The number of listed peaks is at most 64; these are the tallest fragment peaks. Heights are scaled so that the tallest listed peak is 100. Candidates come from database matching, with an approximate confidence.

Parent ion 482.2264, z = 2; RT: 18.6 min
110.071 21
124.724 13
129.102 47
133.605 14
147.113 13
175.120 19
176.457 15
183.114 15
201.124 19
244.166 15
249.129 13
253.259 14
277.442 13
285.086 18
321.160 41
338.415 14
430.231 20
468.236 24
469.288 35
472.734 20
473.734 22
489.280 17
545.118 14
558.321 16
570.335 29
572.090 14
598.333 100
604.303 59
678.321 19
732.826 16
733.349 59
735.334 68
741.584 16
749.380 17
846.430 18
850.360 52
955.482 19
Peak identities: y1-H2O at 129.102, y1 at 147.113, a2 at 201.124, y2 at 321.160, y5 at 678.321, y6 at 735.334, y7 at 850.360
Interpretation: LDGEEVC[Propionamide]K
Confidence: 90%
Molecular formula: C39H66N10O16S
Theoretical neutral mass: 962.4379 Da
Backbone bonds with an ion: 5 of 7
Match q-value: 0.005
Measured neutral mass: 962.438 Da
Stretches of unproven order: E4-V6

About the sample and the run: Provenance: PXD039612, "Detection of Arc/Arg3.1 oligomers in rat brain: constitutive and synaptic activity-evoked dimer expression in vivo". Derived from Rattus norvegicus. Protein digestion was performed with trypsin. The fragmentation method was HCD, and the measurements were made on Orbitrap Exploris 480.